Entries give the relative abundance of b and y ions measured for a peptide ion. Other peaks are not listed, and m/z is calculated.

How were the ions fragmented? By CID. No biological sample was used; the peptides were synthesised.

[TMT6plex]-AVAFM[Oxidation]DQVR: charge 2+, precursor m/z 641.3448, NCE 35
274.187	6	y(2)
301.207	22	b(1)
400.276	22	b(2)
402.246	100	y(3)
471.313	22	b(3)
491.245	59	y(8)++
517.273	6	y(4)
618.381	39	b(4)
664.308	4	y(5)
765.417	11	b(5)
811.377	11	y(6)
880.444	65	b(6)
882.414	28	y(7)
981.482	37	y(8)
1008.502	9	b(7)
1107.571	20	b(8)

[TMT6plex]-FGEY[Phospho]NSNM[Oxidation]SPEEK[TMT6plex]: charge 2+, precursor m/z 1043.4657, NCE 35
376.276	34	y(1)
377.239	19	b(1)
434.260	6	b(2)
505.318	35	y(2)
563.303	25	b(3)
634.361	7	y(3)
731.414	100	y(4)
806.332	14	b(4)
818.446	47	y(5)
826.839	2	y(11)++
855.350	2	y(12)++
920.375	28	b(5)
965.481	24	y(6)
1007.407	11	b(6)
1079.524	9	y(7)
1121.450	26	b(7)
1166.556	14	y(8)
1268.486	16	b(8)
1280.599	9	y(9)
1355.518	9	b(9)
1452.570	2	b(10)
1523.629	8	y(10)
1581.613	15	b(11)
1709.693	13	y(12)
1710.656	28	b(12)

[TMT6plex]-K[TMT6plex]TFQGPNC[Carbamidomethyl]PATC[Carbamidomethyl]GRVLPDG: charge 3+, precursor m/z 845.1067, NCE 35
288.119	14	y(3)
344.742	9	b(2)++
401.203	5	y(4)
418.276	9	b(3)++
482.305	23	b(4)++
487.740	5	y(9)++
510.816	9	b(5)++
523.258	9	y(10)++
559.342	18	b(6)++
571.785	14	y(11)++
587.428	23	b(1)
616.364	41	b(7)++
651.800	5	y(12)++
656.373	14	y(6)
688.476	64	b(2)
696.379	45	b(8)++
708.822	14	y(13)++
713.394	23	y(7)
744.905	14	b(9)++
757.348	32	y(14)++
780.424	41	b(10)++
785.859	27	y(15)++
835.544	32	b(3)
849.888	14	y(16)++
873.425	18	y(8)
910.963	5	b(12)++
939.474	9	b(13)++
963.603	27	b(4)
973.946	9	y(18)++
974.472	23	y(9)
1017.524	18	b(14)++
1020.624	18	b(5)
1045.510	14	y(10)
1067.058	27	b(15)++
1123.601	100	b(16)++
1142.562	77	y(11)
1172.127	9	b(17)++
1231.720	9	b(7)
1302.593	9	y(12)
1513.689	5	y(14)
1570.710	5	y(15)

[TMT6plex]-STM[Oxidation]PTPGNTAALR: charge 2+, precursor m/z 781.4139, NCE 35
288.203	6	y(2)
317.202	12	b(1)
323.188	1	y(6)++
359.240	10	y(3)
400.225	6	y(8)++
418.250	13	b(2)
430.277	10	y(4)
499.275	2	y(10)++
531.325	9	y(5)
565.285	32	b(3)
572.793	4	y(11)++
623.316	5	y(12)++
645.368	15	y(6)
662.338	5	b(4)
702.389	7	y(7)
763.386	100	b(5)
799.442	32	y(8)
900.490	5	y(9)
917.460	3	b(7)
997.543	79	y(10)
1031.503	6	b(8)
1132.551	6	b(9)
1144.578	8	y(11)
1203.588	8	b(10)
1245.626	17	y(12)
1274.625	8	b(11)
1387.709	16	b(12)

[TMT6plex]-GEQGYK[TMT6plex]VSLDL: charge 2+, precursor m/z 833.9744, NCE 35
416.234	3	b(2)
544.293	2	b(3)
561.321	10	b(6)++
601.314	1	b(4)
610.856	12	b(7)++
654.372	9	b(8)++
710.914	11	b(9)++
764.378	2	b(5)
768.427	100	b(10)++
903.571	2	y(6)
1066.635	1	y(7)
1121.635	1	b(6)
1123.656	3	y(8)
1251.715	2	y(9)
1380.757	1	y(10)

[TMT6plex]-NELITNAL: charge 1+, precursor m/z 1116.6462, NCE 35
344.213	4	b(1)
473.256	32	b(2)
586.340	52	b(3)
699.424	71	b(4)
800.472	30	b(5)
914.514	54	b(6)
985.552	100	b(7)